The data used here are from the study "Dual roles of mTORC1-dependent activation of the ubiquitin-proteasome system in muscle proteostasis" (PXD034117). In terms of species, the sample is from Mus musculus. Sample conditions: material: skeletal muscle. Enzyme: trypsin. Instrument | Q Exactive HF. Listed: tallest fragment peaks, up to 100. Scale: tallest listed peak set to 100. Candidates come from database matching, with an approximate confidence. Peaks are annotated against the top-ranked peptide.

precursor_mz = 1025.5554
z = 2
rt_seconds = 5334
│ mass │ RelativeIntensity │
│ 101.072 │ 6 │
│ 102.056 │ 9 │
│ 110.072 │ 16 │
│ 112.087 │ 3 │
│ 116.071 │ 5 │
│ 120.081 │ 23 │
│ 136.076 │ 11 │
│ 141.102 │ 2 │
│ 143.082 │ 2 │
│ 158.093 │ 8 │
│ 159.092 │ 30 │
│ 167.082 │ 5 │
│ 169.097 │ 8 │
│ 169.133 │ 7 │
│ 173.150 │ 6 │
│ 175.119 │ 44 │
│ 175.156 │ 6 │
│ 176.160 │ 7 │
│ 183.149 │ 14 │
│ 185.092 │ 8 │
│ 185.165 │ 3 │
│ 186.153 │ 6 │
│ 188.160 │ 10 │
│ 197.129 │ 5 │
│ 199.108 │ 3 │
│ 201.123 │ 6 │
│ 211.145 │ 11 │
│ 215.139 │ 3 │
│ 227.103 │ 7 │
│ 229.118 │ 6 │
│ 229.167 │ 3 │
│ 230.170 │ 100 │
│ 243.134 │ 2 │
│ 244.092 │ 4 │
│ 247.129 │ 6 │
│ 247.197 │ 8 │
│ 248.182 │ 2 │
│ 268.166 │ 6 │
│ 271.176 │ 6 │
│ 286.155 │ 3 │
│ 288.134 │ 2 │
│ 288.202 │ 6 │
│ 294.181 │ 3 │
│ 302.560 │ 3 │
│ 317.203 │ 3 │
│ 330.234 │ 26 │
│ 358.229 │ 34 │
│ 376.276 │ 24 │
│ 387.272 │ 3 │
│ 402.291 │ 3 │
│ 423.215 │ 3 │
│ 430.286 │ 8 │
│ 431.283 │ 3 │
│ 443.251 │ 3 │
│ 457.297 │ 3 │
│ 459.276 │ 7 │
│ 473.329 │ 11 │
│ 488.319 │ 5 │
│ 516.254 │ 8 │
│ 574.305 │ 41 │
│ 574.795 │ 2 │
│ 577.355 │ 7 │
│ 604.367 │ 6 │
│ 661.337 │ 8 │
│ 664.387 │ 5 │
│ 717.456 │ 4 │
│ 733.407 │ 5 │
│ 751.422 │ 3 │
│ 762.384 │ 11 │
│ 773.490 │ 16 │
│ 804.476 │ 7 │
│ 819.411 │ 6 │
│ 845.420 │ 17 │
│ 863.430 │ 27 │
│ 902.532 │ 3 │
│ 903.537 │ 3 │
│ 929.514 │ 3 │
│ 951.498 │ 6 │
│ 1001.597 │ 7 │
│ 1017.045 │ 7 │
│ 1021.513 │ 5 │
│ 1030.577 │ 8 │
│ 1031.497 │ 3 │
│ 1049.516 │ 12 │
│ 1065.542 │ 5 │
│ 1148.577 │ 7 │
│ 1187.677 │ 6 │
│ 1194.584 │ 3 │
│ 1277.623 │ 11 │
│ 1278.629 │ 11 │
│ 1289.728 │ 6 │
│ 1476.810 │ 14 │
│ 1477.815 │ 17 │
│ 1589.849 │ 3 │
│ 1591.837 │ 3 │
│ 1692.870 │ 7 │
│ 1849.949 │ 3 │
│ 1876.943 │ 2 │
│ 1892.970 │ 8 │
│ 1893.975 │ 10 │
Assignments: 175.119 is y1, 288.202 is y2, 387.272 is y3, 488.319 is y4, 773.490 is y7, 902.532 is y8, 1001.597 is y9, 1187.677 is y10, 1476.810 is y13, 1591.837 is y14, 1692.870 is y15, 358.229 is b1, 459.276 is b2, 574.305 is b3, 661.337 is b4, 762.384 is b5, 863.430 is b6, 1049.516 is b7, 1148.577 is b8, 1277.623 is b9, 158.093 is y1-NH3, 271.176 is y2-NH3, 443.251 is y8-NH3 2+, 845.420 is b6-H2O, 1031.497 is b7-H2O, 330.234 is a1, 431.283 is a2, 1021.513 is a7, 1017.045 is prec-NH3 2+, 201.123 is int. TV, 215.139 is int. EL-CO, 229.118 is int. VE, 243.134 is int. EL, 286.155 is int. WV, 288.134 is int. TW, 101.072 is Imm-Q, 102.056 is Imm-E, 112.087 is Imm-R-NH3, 159.092 is Imm-W, 230.170 is intact tag, 903.537 is y8 isotope, 1278.629 is b9 isotope, 1477.815 is y13 isotope
Matches: {"(tmt)-QTDSTTWVELATTVIR": "99%"}
PTMs: a TMT 6/10/11-plex tag on the N-terminus; Theoretical neutral mass: 2049.0945 Da; Precursor mass error: +0.8 ppm; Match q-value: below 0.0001; Protein's organism: Mus musculus; Residues whose order the peaks leave open: L10-T12